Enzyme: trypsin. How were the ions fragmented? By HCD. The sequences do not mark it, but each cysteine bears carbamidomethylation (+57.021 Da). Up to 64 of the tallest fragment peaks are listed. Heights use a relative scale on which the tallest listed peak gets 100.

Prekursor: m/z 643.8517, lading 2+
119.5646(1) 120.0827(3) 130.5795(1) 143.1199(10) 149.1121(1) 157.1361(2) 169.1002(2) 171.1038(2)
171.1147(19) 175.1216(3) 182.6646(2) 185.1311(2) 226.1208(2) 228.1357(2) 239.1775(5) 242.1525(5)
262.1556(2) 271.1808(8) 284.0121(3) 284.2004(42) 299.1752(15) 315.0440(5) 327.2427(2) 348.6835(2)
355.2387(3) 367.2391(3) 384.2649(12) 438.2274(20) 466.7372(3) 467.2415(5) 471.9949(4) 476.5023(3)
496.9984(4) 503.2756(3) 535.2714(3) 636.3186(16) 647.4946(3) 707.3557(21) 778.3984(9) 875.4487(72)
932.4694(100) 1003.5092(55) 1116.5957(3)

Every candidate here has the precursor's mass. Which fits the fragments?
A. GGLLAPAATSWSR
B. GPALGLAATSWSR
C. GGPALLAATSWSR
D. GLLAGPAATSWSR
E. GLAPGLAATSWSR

D, namely GLLAGPAATSWSR.

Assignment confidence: 0.99
Fragment annotation: a2 (143.12), internal LA-CO (157.14), internal PA (169.10), b2 (171.11), y1 (175.12), internal LA (185.13), internal AGP (226.12), internal LAG (242.15), y2 (262.16), b3 (284.20), a4 (327.24), b4 (355.24), y8(2+) (438.23), y9(2+) (466.74), y4 (535.27), y5 (636.32), y6 (707.36), y7 (778.40), y8 (875.45), y9 (932.47), y10 (1003.51), y11 (1116.60)